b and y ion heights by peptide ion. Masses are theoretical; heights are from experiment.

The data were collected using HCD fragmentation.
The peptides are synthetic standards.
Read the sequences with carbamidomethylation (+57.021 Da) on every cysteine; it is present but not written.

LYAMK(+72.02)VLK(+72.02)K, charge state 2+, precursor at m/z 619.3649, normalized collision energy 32
147.113 : 100.0 = y1
277.155 : 52.1 = b2
347.229 : 14.6 = y2
348.192 : 20.7 = b3
445.773 : 3.1 = y6++
460.313 : 20.7 = y3
481.291 : 3.4 = y7++
559.381 : 20.3 = y4
759.497 : 27.5 = y5
778.417 : 1.2 = b6
890.538 : 19.4 = y6
961.575 : 46.3 = y7
1124.638 : 8.7 = y8

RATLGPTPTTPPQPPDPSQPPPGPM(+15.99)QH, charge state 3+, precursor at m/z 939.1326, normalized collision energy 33
156.077 : 15.8 = y1
284.135 : 3.2 = y2
341.652 : 2.7 = y6++
390.179 : 11.2 = y7++
438.705 : 15.4 = y8++
442.277 : 4.5 = b4
528.224 : 8.3 = y4
585.245 : 5.2 = y5
682.298 : 23.5 = y6
697.399 : 23.7 = b7
749.343 : 53.7 = y14++
779.350 : 23.9 = y7
876.403 : 74.1 = y8
895.500 : 10.5 = b9
910.425 : 7.7 = y17++
996.547 : 59.4 = b10
1004.462 : 3.5 = y9
1188.547 : 16.7 = y11
1318.711 : 100.0 = b13
1400.626 : 4.4 = y13
1497.679 : 16.1 = y14
1627.844 : 11.1 = b16

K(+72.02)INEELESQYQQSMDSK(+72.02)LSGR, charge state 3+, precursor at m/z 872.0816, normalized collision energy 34
175.119 : 86.0 = y1
232.140 : 26.0 = y2
314.207 : 38.8 = b2
319.172 : 52.7 = y3
428.250 : 16.1 = b3
432.257 : 33.0 = y4
557.293 : 10.2 = b4
632.373 : 11.0 = y5
686.336 : 35.6 = b5
719.405 : 61.2 = y6
799.420 : 29.7 = b6
834.432 : 57.0 = y7
928.462 : 17.0 = b7
965.472 : 55.5 = y8
1015.494 : 10.0 = b8
1052.504 : 100.0 = y9
1180.563 : 44.4 = y10
1308.621 : 21.5 = y11
1471.685 : 13.4 = y12

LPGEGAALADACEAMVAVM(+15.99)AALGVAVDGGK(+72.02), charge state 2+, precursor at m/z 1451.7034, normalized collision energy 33
268.166 : 6.3 = b3
454.230 : 100.0 = b5
709.388 : 5.2 = b8
780.425 : 6.8 = b9
895.452 : 11.4 = b10
966.489 : 55.9 = b11

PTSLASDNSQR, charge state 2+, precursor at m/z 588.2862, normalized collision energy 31
175.119 : 54.2 = y1
199.108 : 25.9 = b2
286.140 : 20.7 = b3
310.143 : 0.6 = y5++
390.210 : 2.5 = y3
399.224 : 11.7 = b4
489.236 : 2.8 = y9++
504.252 : 18.7 = y4
539.760 : 5.3 = y10++
672.320 : 2.5 = b7
706.311 : 35.4 = y6
777.349 : 43.2 = y7
890.433 : 18.9 = y8
977.465 : 100.0 = y9
1078.512 : 47.4 = y10

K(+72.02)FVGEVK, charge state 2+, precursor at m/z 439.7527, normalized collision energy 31
147.113 : 44.5 = y1
246.181 : 50.0 = y2
348.192 : 33.1 = b2
375.224 : 6.2 = y3
432.245 : 57.7 = y4
447.260 : 16.6 = b3
504.282 : 5.7 = b4
531.314 : 90.7 = y5
633.324 : 9.5 = b5
678.382 : 100.0 = y6

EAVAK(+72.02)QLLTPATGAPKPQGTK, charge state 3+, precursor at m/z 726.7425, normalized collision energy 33
147.113 : 13.5 = y1
201.087 : 39.4 = b2
248.160 : 2.9 = y2
300.155 : 18.2 = b3
371.193 : 8.8 = b4
378.224 : 3.9 = y7++
492.777 : 8.7 = y10++
528.296 : 2.9 = y11++
530.293 : 27.0 = y5
571.309 : 5.5 = b5
576.822 : 60.8 = y12++
627.346 : 28.9 = y13++
683.888 : 12.8 = y14++
699.367 : 2.9 = b6
740.430 : 16.0 = y15++
755.441 : 34.7 = y7
804.459 : 9.2 = y16++
812.451 : 3.9 = b7
826.478 : 7.5 = y8
883.500 : 20.3 = y9
904.517 : 4.7 = y17++
940.036 : 8.7 = y18++
984.547 : 17.4 = y10
1055.584 : 9.8 = y11
1152.637 : 100.0 = y12
1253.685 : 25.2 = y13
1366.769 : 13.8 = y14
1479.853 : 5.7 = y15

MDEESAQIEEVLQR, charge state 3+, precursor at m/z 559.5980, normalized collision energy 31
152.092 : 0.3 = y2++
175.119 : 55.2 = y1
208.634 : 2.8 = y3++
247.075 : 13.7 = b2
303.178 : 30.2 = y2
376.117 : 17.1 = b3
416.262 : 61.2 = y3
505.160 : 11.1 = b4
515.330 : 49.6 = y4
543.301 : 4.2 = y9++
592.192 : 15.8 = b5
644.373 : 76.5 = y5
651.338 : 0.5 = y11++
663.229 : 8.9 = b6
773.415 : 100.0 = y6
791.288 : 28.1 = b7
886.499 : 48.6 = y7
904.372 : 5.6 = b8
1085.595 : 0.8 = y9
1162.457 : 0.7 = b10